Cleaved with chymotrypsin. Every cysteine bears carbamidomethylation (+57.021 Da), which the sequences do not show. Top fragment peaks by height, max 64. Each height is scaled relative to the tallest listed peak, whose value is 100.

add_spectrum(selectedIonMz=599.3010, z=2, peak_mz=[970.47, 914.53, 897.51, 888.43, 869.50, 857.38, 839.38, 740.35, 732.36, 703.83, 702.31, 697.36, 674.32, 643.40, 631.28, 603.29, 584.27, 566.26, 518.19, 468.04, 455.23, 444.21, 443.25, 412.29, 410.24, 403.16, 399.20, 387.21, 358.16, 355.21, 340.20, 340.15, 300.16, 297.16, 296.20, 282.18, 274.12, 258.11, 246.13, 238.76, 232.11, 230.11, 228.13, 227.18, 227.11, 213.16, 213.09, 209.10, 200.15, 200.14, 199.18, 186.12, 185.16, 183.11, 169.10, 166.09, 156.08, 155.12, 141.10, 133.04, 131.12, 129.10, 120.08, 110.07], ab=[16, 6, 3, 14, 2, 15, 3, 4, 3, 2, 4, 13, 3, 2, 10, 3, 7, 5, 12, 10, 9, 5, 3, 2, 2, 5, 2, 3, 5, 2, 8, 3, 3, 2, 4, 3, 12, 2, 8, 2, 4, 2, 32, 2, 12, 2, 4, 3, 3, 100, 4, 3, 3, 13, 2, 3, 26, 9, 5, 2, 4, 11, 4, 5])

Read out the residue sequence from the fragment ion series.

Precursor m/z 599.3010, charge 2+, neutral mass 1196.587 Da.

y ladder, read from the C-terminal end, beginning with water plus a proton (19.018):
y1 156.08: +137.06 = H
y2 227.11: +71.03 = A
y3 340.20: +113.09 = L/I
y4 455.23: +115.03 = D
y5 584.27: +129.04 = E
y6 697.36: +113.09 = L/I
y7 857.38: +160.02 = C(+57.02)
y8 970.47: +113.09 = L/I
What remains between the final y ion and the whole peptide (MH+)? 227.12 = a gap that could be A + R, or L/I + N, or Q + V

From these steps alone: [227.12 Da]LCLEDLAH. Each L may be isoleucine.

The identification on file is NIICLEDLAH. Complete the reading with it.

NI weighs 227.127, for the gap of 227.12.
Calculated mass 1196.586 Da; observed 1196.587 Da.

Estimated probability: 0.99
Fragment ions: y(1) 156.08, y(2) 227.11, y(3) 340.20, y(4) 455.23, y(5) 584.27, y(6) 697.36, y(7) 857.38, y(8) 970.47, b(2) 228.13, y(2)-H2O 209.10, y(5)-H2O 566.26, y(7)-H2O 839.38, a(2) 200.14, internal II-CO 199.18, internal II 227.18, internal IC-CO 246.13, internal IC 274.12, internal DLA 300.16, internal LED-H2O 340.15, internal LED 358.16, internal IIC 387.21, internal CLE 403.16, internal CLED 518.19, immonium H 110.07, immonium C(cam) 133.04